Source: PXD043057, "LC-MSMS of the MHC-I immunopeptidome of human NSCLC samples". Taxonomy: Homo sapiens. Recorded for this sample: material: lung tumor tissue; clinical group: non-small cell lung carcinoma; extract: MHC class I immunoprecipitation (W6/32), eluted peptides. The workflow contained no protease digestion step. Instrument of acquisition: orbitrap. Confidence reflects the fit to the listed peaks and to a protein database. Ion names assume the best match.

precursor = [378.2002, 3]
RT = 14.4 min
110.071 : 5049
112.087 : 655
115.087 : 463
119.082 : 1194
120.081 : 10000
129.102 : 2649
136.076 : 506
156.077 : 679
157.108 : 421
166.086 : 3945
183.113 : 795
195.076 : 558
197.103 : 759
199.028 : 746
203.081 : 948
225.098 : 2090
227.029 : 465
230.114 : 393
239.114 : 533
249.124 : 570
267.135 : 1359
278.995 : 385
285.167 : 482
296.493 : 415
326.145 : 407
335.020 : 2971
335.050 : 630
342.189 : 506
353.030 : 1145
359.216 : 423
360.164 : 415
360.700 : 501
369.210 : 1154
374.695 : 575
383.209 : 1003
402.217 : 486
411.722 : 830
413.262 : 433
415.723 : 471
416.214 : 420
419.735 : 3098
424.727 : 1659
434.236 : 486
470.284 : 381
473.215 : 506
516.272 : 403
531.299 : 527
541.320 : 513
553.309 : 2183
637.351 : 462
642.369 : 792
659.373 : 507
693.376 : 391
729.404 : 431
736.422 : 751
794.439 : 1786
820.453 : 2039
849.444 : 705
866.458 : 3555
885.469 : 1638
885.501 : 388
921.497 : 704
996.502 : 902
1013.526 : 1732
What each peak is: imm H at 110.07 | imm R-NH3 at 112.09 | imm F at 120.08 | y1 at 166.09 | internal SH-CO at 197.10 | internal SH at 225.10 | b2 at 230.11 | internal HT at 239.11 | y2-H2O at 249.12 | y2 at 267.14 | internal QR at 285.17 | internal SHT at 326.15 | internal RQK at 413.26 | b7-H2O 2+ at 424.73 | y4-H2O at 473.22 | y8 2+ at 516.27 | internal QRQK at 541.32 | b5 at 642.37 | b6 at 729.40 | b7 at 866.46 | y7-H2O at 885.47 | y8-H2O at 1013.53
Leading candidate: TQRQKSHTF (confident, 99%)
PTMs: none
Explained intensity: 51%
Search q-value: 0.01
Residues the ladder does not order: R3-K5